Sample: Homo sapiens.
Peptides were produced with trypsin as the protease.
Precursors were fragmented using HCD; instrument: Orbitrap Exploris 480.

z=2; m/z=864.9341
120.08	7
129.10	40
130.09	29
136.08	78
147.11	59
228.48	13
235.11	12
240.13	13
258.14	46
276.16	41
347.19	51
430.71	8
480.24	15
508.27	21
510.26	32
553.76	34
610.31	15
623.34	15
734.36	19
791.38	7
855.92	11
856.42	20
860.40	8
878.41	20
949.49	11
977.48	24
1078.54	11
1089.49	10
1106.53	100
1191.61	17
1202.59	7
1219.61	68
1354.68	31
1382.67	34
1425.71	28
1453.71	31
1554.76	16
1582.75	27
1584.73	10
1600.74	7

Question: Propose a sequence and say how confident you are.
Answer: RFGFPEGSVELYAEK, high, 99%

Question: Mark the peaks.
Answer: 120.08 (F immonium) | 129.10 (y1-H2O) | 130.09 (y1-NH3) | 136.08 (Y immonium) | 147.11 (y1) | 235.11 (internal YA) | 258.14 (y2-H2O) | 276.16 (y2) | 347.19 (y3) | 430.71 (b8-H2O++) | 480.24 (b9-H2O++) | 508.27 (b4) | 510.26 (y4) | 553.76 (b10++) | 610.31 (b11++) | 623.34 (y5) | 734.36 (b6) | 791.38 (b7) | 855.92 (p-H2O++) | 856.42 (p-NH3++) | 860.40 (b8-H2O) | 878.41 (b8) | 977.48 (b9) | 1089.49 (b10-NH3) | 1106.53 (b10) | 1191.61 (a11) | 1202.59 (b11-NH3) | 1219.61 (b11) | 1354.68 (a12) | 1382.67 (b12) | 1425.71 (a13) | 1453.71 (b13) | 1554.76 (y14-H2O) | 1582.75 (b14)

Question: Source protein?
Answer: Small ribosomal subunit protein uS3 (RPS3, P23396), residues 76 to 90.

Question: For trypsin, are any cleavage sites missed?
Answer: The sequence shows 1: after R1.

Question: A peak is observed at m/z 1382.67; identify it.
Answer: That peak, m/z 1382.67, is b12: the first 12 residues (RFGFPEGSVELY), charge 1+.